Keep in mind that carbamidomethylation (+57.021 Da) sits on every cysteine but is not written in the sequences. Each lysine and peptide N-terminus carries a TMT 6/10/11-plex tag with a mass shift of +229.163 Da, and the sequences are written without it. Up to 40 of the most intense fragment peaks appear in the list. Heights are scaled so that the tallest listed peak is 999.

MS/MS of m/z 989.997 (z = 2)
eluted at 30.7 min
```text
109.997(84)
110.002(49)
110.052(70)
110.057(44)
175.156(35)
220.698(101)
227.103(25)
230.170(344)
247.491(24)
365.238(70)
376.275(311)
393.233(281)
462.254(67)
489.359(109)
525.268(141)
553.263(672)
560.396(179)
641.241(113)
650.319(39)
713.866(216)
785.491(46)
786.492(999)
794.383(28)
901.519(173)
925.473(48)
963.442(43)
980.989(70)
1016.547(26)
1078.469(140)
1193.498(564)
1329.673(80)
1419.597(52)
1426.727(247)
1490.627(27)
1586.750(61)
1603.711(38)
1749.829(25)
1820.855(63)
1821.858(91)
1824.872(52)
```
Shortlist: {"YCPPSEDDPEALK": "almost certain"}
Formula: C81[13C]8H137N17[15N]2O29S
Calculated mass: 1977.9759 Da
Matched intensity: 86%
From protein: Alpha-1,4 glucan phosphorylase (DQK91_00720, A0A6P1ZKK9)
Position in protein: 25-37
Neutral mass: 1977.979 Da
Residues the ladder does not order: P4-E6, P9-E10
Peak identities: 227.10 internal PE | 230.17 whole tag | 365.24 a1 | 376.28 y1 | 393.23 b1 | 489.36 y2 | 525.27 a2 | 553.26 b2 | 560.40 y3 | 641.24 internal PPSEDD | 650.32 b3 | 713.87 y11^2 | 786.49 y5 | 901.52 y6 | 963.44 b6 | 980.99 prec-H2O^2 | 1016.55 y7 | 1078.47 b7 | 1193.50 b8 | 1329.67 y10 | 1419.60 b10 | 1426.73 y11 | 1490.63 b11 | 1586.75 y12 | 1603.71 b12

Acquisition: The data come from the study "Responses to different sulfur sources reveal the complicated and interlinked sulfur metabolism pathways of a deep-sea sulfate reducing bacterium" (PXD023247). Sample source (organism): Oceanidesulfovibrio marinus. Recorded for this sample: run type: fraction series; strain: CS1; material: cells. Proteolytic enzyme: trypsin. Mass spectrometer Q Exactive Plus, fragmentation HCD.